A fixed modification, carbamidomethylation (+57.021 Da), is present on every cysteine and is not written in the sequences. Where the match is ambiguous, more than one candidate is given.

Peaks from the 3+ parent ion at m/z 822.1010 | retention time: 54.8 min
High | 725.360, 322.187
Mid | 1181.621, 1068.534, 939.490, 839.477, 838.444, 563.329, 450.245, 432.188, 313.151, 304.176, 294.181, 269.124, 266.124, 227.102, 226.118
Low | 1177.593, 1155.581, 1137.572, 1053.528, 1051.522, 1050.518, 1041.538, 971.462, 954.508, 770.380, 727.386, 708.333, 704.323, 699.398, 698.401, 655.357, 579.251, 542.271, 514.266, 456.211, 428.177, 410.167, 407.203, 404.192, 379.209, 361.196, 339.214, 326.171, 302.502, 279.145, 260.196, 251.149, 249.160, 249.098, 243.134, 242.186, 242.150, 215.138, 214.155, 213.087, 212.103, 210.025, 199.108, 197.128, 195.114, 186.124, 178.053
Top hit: AIHQLYLDSNKIETIPNGYFK
Posterior probability: 99%
Theoretical neutral mass: 2463.2798 Da
Precursor mass error: +0.6 ppm
Backbone bonds with an ion: 14 of 20
Organism: Homo sapiens
Observed mass: 2463.281 Da
Specificity: one end was not made by the enzyme
Order not shown by the fragments: A1-H3, Y6-L7, P16-N17, G18-Y19, F20-K21
Peaks accounted for: internal-TI-H2O at 197.128; internal-PN at 212.103; internal-QL-CO at 214.155; internal-TI at 215.138; internal-QL at 242.150; internal-KI at 242.186; internal-IE at 243.134; internal-IH at 251.149; internal-HQ at 266.124; internal-PNG at 269.124; y2 at 294.181; b3-H2O at 304.176; b3 at 322.187; internal-IHQ at 379.209; internal-PNGY at 432.188; b4 at 450.245; y4 at 514.266; internal-HQLY at 542.271; b5 at 563.329; y11^2 at 655.357; y6-NH3 at 708.333; y6 at 725.360; y7 at 838.444; b7 at 839.477; y8 at 939.490; b8 at 954.508; b9 at 1041.538; y9-H2O at 1050.518; y9-H2O 13C at 1051.522; y9 at 1068.534; b10-H2O at 1137.572; b10 at 1155.581; y10 at 1181.621

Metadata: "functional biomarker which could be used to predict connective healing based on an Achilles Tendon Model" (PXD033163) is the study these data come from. Sample origin: Homo sapiens. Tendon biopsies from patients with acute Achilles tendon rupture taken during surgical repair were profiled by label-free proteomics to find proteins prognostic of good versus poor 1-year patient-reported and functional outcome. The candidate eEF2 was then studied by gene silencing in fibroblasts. Experimental condition: material: Achilles tendon biopsy; clinical group: acute Achilles tendon rupture; method: C18 nanoLC, Q Exactive HF, data-dependent HCD. Proteins were digested with trypsin. Fragmentation | HCD.